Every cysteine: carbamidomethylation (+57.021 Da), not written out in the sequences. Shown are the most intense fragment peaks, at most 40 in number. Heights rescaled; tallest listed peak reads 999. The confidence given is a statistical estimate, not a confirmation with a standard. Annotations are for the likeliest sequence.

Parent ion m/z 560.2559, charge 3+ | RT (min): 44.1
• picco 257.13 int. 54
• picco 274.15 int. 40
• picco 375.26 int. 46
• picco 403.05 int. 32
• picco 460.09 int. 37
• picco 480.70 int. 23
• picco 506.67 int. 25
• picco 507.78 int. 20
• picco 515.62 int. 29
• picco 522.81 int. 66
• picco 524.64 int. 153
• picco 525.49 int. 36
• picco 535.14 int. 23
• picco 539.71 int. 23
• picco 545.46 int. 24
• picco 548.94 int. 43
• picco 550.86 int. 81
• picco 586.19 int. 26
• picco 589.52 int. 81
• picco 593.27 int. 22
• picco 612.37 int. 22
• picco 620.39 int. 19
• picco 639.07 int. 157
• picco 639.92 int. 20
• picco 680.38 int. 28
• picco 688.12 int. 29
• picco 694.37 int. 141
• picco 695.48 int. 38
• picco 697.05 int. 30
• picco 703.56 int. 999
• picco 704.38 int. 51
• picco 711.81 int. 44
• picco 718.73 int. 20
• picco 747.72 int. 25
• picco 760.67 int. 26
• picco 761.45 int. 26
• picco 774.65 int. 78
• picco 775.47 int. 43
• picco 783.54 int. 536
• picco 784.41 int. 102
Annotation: 274.15 [b2] | 403.05 [b3] | 524.64 [y9++] | 589.52 [y10++] | 639.07 [y11++] | 694.37 [y12-H2O++] | 703.56 [y12++] | 783.54 [y13++]
Proposed peptide: ICEVEEGDKEDIDK
Assignment confidence: 99%
Lower-ranked matches: -
Mass error: +3.3 ppm
Share of listed intensity explained: 65%
Protein match: aldehyde dehydrogenase (NAD(+)) (ALDH1A1, A0A8C0RUB5)
Residues: 49-62
Protein's organism: Canis lupus
Neutral mass: 1677.746 Da

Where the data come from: Species of origin: Canis lupus familiaris. Experimental condition: strain: MDCK; material: extracellular vesicles from conditioned medium; medium: MEM with 5% exosome-depleted FBS; extract: ultracentrifugation pellet, tryptic digest. Protease for the digest: trypsin. The measurements were made on LTQ Orbitrap Elite. Fragment m/z values are accurate only to about 0.5.